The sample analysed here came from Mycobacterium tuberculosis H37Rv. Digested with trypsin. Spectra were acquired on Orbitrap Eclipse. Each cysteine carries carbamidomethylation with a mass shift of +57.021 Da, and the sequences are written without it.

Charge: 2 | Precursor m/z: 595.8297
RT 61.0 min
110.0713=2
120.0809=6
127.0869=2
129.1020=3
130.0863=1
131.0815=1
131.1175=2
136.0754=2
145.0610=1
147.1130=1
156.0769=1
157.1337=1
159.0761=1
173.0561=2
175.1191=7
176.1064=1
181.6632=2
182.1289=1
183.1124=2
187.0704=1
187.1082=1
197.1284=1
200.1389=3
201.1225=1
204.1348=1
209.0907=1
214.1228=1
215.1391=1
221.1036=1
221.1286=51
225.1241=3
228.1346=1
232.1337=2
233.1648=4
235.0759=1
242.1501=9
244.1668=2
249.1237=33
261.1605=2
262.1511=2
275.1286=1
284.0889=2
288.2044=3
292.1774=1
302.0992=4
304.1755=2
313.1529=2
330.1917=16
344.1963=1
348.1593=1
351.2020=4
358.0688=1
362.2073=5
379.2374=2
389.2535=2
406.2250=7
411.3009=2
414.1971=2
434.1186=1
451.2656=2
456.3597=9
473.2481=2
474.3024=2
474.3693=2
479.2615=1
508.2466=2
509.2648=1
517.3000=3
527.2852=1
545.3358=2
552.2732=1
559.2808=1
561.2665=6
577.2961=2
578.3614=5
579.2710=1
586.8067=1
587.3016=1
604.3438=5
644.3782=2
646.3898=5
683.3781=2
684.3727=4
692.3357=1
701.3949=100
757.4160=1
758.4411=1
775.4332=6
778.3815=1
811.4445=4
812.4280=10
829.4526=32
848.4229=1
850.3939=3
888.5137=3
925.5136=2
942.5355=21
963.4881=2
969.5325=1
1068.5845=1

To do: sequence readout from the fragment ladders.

From precursor m/z 595.8297 and charge 2+, the neutral mass comes to 1189.645 Da.

y-ion ladder, read starting at the C-terminus, from H2O plus a proton (19.018):
y1 175.1191: +156.1013 = R
y2 288.2044: +113.0853 = L/I
y3 389.2535: +101.0491 = T
y5 604.3438: +215.0903 = a gap that fits N + T, or Q + S (order open)
y6 701.3949: +97.0511 = P
y7 829.4526: +128.0577 = Q
y8 942.5355: +113.0829 = L/I
Whole peptide (MH+) minus the last y ion: 248.12 = a gap that fits F + T (order open)

b series, N-terminal residue first, counted from a proton (1.007):
b2 249.1237: +248.1164 = a gap that fits F + T (order open)
b3 362.2073: +113.0836 = L/I

That gives [248.1164 Da]LQP[215.0903 Da]TLR; these steps do not settle the rest. L stands for leucine or isoleucine, which have the same mass.

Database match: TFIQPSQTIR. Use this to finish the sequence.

The gap of 248.1164 is TF, calculated 248.116.
The gap of 215.0903 is SQ, calculated 215.091.
The whole peptide comes to 1189.646 Da, against 1189.645 measured.

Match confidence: almost certain, 99%
Fragment ions: 120.0809 [immonium F], 175.1191 [y(1)], 197.1284 [internal-TI-H2O], 215.1391 [internal-TI], 221.1286 [a(2)], 233.1648 [internal-FI-CO], 242.1501 [internal-IQ], 249.1237 [b(2)], 261.1605 [internal-FI], 288.2044 [y(2)], 313.1529 [internal-QPS], 344.1963 [b(3)-H2O], 351.2020 [y(6)++], 362.2073 [b(3)], 389.2535 [y(3)], 406.2250 [y(7)-H2O++], 414.1971 [internal-PSQT], 473.2481 [b(4)-NH3], 527.2852 [internal-PSQTI], 604.3438 [y(5)], 683.3781 [y(6)-H2O], 684.3727 [y(6)-NH3], 701.3949 [y(6)], 811.4445 [y(7)-H2O], 812.4280 [y(7)-NH3], 829.4526 [y(7)], 925.5136 [y(8)-NH3], 942.5355 [y(8)]